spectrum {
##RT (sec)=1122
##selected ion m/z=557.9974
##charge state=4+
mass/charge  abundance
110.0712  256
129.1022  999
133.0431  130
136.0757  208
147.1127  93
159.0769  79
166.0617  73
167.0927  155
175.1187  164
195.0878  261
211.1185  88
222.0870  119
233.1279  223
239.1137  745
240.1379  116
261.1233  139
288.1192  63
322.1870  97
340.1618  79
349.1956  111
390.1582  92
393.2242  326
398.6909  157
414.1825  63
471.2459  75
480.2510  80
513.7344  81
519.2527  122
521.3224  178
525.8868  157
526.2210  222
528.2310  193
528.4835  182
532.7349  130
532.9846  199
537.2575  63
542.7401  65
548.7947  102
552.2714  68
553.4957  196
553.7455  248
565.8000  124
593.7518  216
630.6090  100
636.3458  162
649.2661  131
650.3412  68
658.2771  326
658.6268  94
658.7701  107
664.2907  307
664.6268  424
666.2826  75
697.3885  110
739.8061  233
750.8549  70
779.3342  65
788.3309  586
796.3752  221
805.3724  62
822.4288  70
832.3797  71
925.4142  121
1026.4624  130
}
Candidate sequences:
* THTGEKPYEC(+57.02)TEC(+57.02)DKAFR (very high, 99%)
Modifications: carbamidomethylation on C10 and carbamidomethylation on C13
Monoisotopic mass: 2227.9627 Da
Neutral mass: 2227.960 Da
Stretches of unproven order: G4-E5
Annotation: b2 at 239.1137, y12^2 at 788.3309, y16^3 13C at 664.6268, y3 at 393.2242, y10^2 at 658.2771, y16^3 at 664.2907, imm(H) at 110.0712, p-17^4 at 553.7455, y11^2 at 739.8061, internal-PY-28 at 233.1279, b5 at 526.2210, y6 at 796.3752, y9^2 at 593.7518, imm(Y) at 136.0757, y17^4 13C at 532.9846, p-18^4 at 553.4957, y4 at 521.3224, y1 at 175.1187, y5 at 636.3458, y6^2 at 398.6909, y12^3 at 525.8868, internal-PY at 261.1233, y10-18^2 at 649.2661, y8 at 1026.4624, imm(C(cam)) at 133.0431, y17^4 at 532.7349, y7 at 925.4142, y15^3 at 630.6090, y2 at 322.1870, a2 at 211.1185, y8^2 at 513.7344, b3 at 340.1618, internal-TG at 159.0769, y12-18^2 at 779.3342, internal-TGE at 288.1192

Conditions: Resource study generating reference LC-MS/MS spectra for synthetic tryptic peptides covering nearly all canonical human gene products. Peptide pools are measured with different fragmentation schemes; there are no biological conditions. The technique used to fragment the peptides was HCD. Material: synthetic peptides.